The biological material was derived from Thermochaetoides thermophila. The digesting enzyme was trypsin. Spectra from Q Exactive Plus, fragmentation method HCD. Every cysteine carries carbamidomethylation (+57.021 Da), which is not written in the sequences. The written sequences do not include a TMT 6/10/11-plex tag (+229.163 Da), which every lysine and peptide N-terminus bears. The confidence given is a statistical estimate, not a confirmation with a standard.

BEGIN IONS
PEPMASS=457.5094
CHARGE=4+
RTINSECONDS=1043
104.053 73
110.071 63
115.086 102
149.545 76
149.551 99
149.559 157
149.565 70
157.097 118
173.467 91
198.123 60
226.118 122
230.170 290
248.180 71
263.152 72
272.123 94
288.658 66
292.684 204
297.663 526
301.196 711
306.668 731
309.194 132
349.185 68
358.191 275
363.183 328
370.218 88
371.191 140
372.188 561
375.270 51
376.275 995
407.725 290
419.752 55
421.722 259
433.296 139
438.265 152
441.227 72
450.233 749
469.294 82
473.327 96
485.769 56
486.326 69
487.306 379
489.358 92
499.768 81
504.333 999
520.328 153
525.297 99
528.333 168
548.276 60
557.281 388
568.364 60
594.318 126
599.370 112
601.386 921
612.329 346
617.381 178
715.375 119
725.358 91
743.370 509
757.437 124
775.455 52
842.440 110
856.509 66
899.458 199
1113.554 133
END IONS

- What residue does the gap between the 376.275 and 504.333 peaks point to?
  Peak-to-peak difference 128.058; matches glutamine (Q), residue mass 128.059.

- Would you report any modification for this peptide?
  No modifications to list.

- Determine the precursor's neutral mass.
  By the relation M = (m/z − 1.00728) × 4, M is 1826.008 Da.

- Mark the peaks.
  - y1, 376.28
- y2, 504.33
- y3, 601.39
- y3^2, 301.20
- b2, 438.27
- b3, 525.30
- b3^2, 263.15
- b4, 612.33
- b4^2, 306.67
- b5, 743.37
- b5^2, 372.19
- b6, 842.44
- b6^2, 421.72
- b7, 899.46
- b7^2, 450.23
- b8^2, 499.77
- b9, 1113.55
- b9^2, 557.28
- y2-H2O, 486.33
- y2-NH3, 487.31
- y3-NH3^2, 292.68
- b4-H2O, 594.32
- b4-H2O^2, 297.66
- b5-H2O, 725.36
- b5-H2O^2, 363.18
- b7-H2O^2, 441.23
- b9-H2O^2, 548.28
- a5, 715.38
- int. VG, 157.10
- int. PQ-CO, 198.12
- int. PQ, 226.12
- int. GVD, 272.12
- int. VGVD, 371.19
- immonium M, 104.05
- immonium H, 110.07
- tag ion, 230.17

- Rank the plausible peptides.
  1. AHSSMVGVDLPQK - 99%

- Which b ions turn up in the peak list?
  b2, b3, b4, b5, b6, b7, b8 and b9.

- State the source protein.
  Phosphoglycerate kinase (CTHT_0037370, G0S7X8, Chaetomium thermophilum), residues 172 to 184.